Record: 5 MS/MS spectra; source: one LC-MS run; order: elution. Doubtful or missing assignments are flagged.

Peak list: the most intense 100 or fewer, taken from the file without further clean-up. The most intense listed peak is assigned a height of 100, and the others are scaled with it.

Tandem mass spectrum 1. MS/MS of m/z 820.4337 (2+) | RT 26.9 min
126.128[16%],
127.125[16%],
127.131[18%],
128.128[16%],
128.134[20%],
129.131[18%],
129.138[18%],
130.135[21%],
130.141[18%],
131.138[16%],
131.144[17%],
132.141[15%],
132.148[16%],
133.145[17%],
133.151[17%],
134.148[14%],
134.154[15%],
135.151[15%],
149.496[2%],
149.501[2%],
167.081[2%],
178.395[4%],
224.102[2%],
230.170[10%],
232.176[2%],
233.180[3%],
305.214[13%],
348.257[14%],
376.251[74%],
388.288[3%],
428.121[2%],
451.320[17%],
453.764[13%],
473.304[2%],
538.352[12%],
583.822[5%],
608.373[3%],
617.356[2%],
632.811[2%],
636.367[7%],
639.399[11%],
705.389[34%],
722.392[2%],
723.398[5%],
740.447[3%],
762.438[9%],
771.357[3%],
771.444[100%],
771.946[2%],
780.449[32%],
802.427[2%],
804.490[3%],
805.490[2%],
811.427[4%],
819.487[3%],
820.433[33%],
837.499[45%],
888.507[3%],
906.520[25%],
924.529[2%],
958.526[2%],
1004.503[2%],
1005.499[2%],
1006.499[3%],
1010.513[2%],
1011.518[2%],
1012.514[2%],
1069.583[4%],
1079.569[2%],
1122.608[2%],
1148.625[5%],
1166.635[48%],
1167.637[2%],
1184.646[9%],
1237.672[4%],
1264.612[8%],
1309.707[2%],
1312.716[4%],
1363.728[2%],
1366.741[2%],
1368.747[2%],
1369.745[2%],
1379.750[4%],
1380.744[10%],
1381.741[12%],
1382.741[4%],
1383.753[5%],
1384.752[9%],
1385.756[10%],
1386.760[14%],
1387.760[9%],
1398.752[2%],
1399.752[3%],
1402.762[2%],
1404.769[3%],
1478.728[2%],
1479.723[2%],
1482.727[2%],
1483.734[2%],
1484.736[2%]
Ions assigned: reporter ion (126.128), reporter ion (127.125), reporter ion (127.131), reporter ion (128.128), reporter ion (128.134), reporter ion (129.131), reporter ion (129.138), reporter ion (130.135), reporter ion (130.141), reporter ion (131.138), reporter ion (131.144), reporter ion (132.141), reporter ion (132.148), reporter ion (133.145), reporter ion (133.151), reporter ion (134.148), reporter ion (134.154), reporter ion (135.151), whole tag (305.214), a1 (348.257), b1 (376.251), internal PYS(+79.97) (428.121), y1 (451.320), y6-H3PO4++ (453.764), b2 (473.304), y2 (538.352), y8-H3PO4++ (583.822), a3 (608.373), y8++ (632.811), b3 (636.367), y3 (639.399), b4-H3PO4 (705.389), y4 (740.447), parent-H3PO4++ (771.444), parent-H3PO4++ M+1 (771.946), parent-H2O++ (811.427), parent++ (820.433), y5 (837.499), y6-H3PO4 (906.520), y6 (1004.503), y6 M+1 (1005.499), y7-H3PO4 (1069.583), y8-H3PO4 (1166.635), y8-H3PO4 M+1 (1167.637), y8 (1264.612)
Peptide matches:
#1 (+304.21)-APYS(+79.97)PTTSK(+304.21), 99%

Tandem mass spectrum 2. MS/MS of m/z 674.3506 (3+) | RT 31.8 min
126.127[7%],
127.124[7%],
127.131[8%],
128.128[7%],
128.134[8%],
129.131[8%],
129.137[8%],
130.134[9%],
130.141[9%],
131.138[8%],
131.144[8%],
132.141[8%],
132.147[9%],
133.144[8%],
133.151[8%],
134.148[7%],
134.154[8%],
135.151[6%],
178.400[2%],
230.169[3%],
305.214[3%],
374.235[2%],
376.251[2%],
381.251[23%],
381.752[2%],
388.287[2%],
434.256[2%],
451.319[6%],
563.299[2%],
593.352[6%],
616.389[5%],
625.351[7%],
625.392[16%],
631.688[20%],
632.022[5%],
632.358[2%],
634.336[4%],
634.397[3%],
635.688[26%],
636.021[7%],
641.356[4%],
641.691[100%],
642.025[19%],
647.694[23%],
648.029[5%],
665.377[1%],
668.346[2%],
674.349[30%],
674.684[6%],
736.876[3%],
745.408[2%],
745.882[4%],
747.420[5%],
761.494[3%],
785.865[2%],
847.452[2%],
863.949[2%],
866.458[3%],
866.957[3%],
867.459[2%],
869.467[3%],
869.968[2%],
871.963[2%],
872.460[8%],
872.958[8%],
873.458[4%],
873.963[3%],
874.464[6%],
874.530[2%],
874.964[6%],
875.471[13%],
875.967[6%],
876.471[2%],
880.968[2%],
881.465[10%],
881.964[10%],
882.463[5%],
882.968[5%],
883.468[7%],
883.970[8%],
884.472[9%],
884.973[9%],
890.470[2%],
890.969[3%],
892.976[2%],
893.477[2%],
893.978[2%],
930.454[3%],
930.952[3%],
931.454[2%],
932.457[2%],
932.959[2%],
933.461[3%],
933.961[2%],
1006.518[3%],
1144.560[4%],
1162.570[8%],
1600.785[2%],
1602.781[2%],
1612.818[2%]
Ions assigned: reporter ion (126.127), reporter ion (127.124), reporter ion (127.131), reporter ion (128.128), reporter ion (128.134), reporter ion (129.131), reporter ion (129.137), reporter ion (130.134), reporter ion (130.141), reporter ion (131.138), reporter ion (131.144), reporter ion (132.141), reporter ion (132.147), reporter ion (133.144), reporter ion (133.151), reporter ion (134.148), reporter ion (134.154), reporter ion (135.151), whole tag (305.214), y4++ (381.251), y4++ M+1 (381.752), b1 (434.256), y1 (451.319), b2 (563.299), b3 (634.336), parent-H3PO4+++ (641.691), parent-H3PO4+++ M+1 (642.025), parent-H2O+++ (668.346), parent+++ (674.349), parent+++ M+1 (674.684), b11-H3PO4++ (736.876), y11-H3PO4++ (745.408), b4 (747.420), y4 (761.494), b11++ (785.865), b5 (875.471), b5 M+1 (876.471), b6 (1006.518), b8-H3PO4 (1162.570)
Peptide matches:
#1 (+304.21)-EEALQMSS(+79.97)PGRK(+304.21), 75%
#2 (+304.21)-EEALQMS(+79.97)SPGRK(+304.21), 20%

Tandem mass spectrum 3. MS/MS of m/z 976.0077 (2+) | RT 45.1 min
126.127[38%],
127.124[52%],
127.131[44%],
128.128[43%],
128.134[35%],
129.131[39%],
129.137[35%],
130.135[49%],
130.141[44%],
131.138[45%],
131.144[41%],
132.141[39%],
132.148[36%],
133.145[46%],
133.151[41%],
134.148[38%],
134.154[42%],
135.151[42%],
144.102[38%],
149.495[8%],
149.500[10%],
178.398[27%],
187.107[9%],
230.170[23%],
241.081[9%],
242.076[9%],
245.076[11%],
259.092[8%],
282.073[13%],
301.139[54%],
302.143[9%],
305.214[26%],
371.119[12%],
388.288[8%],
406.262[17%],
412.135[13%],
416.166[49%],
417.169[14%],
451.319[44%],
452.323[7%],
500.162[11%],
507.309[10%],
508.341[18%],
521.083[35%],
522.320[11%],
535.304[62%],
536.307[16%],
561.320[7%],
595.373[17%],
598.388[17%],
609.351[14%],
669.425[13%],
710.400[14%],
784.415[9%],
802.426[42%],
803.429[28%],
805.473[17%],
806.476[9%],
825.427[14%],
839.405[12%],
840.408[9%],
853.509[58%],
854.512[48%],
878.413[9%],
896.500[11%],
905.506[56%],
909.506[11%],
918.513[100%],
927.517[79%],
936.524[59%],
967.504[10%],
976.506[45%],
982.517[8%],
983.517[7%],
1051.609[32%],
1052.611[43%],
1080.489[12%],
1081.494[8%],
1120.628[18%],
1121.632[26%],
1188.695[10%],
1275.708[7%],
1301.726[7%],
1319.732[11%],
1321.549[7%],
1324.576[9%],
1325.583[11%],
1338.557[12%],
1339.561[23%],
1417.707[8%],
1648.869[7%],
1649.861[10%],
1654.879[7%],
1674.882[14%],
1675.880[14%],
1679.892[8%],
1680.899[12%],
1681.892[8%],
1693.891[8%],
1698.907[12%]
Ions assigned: reporter ion (126.127), reporter ion (127.124), reporter ion (127.131), reporter ion (128.128), reporter ion (128.134), reporter ion (129.131), reporter ion (129.137), reporter ion (130.135), reporter ion (130.141), reporter ion (131.138), reporter ion (131.144), reporter ion (132.141), reporter ion (132.148), reporter ion (133.145), reporter ion (133.151), reporter ion (134.148), reporter ion (134.154), reporter ion (135.151), whole tag (305.214), b1 (406.262), y1 (451.319), y1 M+1 (452.323), a2 (507.309), b2 (535.304), b2 M+1 (536.307), y2 (598.388), y3 (669.425), b5-H3PO4 (802.426), b5-H3PO4 M+1 (803.429), y5 (853.509), y5 M+1 (854.512), y7 (1051.609), b7-H2O (1080.489), b7-H2O M+1 (1081.494), y8-H3PO4 (1120.628)
Peptide matches:
#1 (+304.21)-TEPTS(+79.97)PTPSAFK(+304.21), 99%

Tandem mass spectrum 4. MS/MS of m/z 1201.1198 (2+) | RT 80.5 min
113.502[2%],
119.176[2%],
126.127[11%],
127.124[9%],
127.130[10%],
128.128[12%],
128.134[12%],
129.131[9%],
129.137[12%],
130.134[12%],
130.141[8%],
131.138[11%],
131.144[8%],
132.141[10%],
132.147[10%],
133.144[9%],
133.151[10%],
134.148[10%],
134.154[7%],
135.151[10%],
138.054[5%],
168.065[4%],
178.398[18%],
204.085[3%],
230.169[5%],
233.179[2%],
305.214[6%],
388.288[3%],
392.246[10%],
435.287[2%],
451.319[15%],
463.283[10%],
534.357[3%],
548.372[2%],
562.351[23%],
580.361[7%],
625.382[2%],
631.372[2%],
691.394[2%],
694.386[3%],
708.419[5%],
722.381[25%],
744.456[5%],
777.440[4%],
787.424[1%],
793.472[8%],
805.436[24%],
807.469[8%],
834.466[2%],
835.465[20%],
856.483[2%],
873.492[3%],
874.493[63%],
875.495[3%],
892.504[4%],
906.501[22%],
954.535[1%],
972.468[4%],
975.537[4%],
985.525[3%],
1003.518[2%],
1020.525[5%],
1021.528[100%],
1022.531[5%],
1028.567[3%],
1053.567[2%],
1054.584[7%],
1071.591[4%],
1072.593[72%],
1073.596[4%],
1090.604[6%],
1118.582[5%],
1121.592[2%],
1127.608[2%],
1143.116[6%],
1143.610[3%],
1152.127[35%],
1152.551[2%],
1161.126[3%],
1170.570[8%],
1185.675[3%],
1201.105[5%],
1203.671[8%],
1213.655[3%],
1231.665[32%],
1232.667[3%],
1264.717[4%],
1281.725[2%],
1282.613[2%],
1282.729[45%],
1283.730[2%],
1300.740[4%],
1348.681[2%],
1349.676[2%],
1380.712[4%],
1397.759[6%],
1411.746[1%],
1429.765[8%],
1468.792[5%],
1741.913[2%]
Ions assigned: reporter ion (126.127), reporter ion (127.124), reporter ion (127.130), reporter ion (128.128), reporter ion (128.134), reporter ion (129.131), reporter ion (129.137), reporter ion (130.134), reporter ion (130.141), reporter ion (131.138), reporter ion (131.144), reporter ion (132.141), reporter ion (132.147), reporter ion (133.144), reporter ion (133.151), reporter ion (134.148), reporter ion (134.154), reporter ion (135.151), whole tag (305.214), b1 (392.246), a2 (435.287), y1 (451.319), b2 (463.283), a3 (534.357), b3 (562.351), y2 (580.361), y3-NH3 (691.394), a4 (694.386), y3 (708.419), b4 (722.381), y4-H3PO4 (777.440), a5 (807.469), b5 (835.465), y5-H3PO4 (874.493), y5-H3PO4 M+1 (875.495), b6 (906.501), y5 (972.468), y6-H3PO4 (975.537), b7-H2O (1003.518), b7 (1021.528), b7 M+1 (1022.531), y7-H3PO4 (1072.593), y7-H3PO4 M+1 (1073.596), b8 (1118.582), parent-H3PO4++ (1152.127), y7-H2O (1152.551), y7 (1170.570), y8-H3PO4 (1185.675), a9 (1203.671), b9-H2O (1213.655), b9 (1231.665), b9 M+1 (1232.667), y9-H3PO4 (1282.729), y9-H3PO4 M+1 (1283.730), y9 (1380.712), y10-H3PO4 (1397.759), b11-H2O (1411.746), b11 (1429.765), y11-H3PO4 (1468.792), y13-H3PO4 (1741.913)
Peptide matches:
#1 (+304.21)-SAVC(+57.02)IADPLPTPS(+79.97)QEK(+304.21), 99%

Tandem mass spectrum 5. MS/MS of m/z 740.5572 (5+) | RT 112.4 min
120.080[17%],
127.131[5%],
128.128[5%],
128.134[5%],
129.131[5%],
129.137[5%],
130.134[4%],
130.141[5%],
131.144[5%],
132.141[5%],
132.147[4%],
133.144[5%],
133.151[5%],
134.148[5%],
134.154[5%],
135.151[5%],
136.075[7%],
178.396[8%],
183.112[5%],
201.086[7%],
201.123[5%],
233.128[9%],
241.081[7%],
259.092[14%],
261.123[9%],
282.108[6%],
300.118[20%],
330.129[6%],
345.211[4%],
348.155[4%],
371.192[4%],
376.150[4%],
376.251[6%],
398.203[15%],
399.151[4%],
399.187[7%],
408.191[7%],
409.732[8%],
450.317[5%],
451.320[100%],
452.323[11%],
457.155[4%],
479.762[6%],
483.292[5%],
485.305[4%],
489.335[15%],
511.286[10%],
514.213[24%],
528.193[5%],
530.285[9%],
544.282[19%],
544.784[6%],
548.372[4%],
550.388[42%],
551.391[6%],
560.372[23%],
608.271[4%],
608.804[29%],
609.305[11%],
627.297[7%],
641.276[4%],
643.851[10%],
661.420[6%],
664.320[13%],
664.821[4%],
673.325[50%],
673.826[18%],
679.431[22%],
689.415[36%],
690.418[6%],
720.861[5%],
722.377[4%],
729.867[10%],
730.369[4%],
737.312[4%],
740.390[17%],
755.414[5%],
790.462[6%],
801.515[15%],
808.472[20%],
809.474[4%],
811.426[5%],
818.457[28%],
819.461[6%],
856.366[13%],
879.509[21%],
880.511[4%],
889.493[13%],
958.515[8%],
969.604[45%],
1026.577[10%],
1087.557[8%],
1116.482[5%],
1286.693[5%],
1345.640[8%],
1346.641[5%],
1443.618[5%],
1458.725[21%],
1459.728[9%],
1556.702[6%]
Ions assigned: none made
Peptide matches: unknown

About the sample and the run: The sample originates from Homo sapiens. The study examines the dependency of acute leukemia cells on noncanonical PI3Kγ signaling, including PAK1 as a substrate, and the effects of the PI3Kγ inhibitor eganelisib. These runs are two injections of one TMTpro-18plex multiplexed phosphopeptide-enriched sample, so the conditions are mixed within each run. The peptides result from digestion with trypsin. The mass spectrometer used was Orbitrap Fusion Lumos, with HCD as the fragmentation method.